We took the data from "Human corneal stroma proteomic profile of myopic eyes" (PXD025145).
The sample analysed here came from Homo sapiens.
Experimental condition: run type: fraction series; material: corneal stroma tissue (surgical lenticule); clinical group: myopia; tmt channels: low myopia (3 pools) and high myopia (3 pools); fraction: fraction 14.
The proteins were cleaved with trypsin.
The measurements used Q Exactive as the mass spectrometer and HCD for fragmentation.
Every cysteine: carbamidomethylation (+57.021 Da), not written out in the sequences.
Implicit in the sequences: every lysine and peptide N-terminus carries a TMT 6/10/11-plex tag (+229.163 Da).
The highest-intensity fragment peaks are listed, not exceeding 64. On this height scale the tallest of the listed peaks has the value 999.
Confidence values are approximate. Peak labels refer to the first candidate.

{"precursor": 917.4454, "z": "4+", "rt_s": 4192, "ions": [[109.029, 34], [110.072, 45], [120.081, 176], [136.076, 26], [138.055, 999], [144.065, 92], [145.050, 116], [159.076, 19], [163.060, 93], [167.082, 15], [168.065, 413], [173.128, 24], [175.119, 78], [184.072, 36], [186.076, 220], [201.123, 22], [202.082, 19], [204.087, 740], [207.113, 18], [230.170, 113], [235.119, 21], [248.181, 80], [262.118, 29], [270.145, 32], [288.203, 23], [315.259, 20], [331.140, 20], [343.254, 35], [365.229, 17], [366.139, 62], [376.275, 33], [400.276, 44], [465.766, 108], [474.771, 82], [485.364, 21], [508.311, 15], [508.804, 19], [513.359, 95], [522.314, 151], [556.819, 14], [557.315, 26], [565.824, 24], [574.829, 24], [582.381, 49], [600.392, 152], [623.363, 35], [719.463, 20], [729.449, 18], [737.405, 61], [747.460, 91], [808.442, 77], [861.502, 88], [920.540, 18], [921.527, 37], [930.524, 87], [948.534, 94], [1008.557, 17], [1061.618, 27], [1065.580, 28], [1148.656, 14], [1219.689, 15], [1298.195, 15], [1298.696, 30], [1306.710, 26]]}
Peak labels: -
Peptide call: no reliable match
Measured neutral mass: 3665.752 Da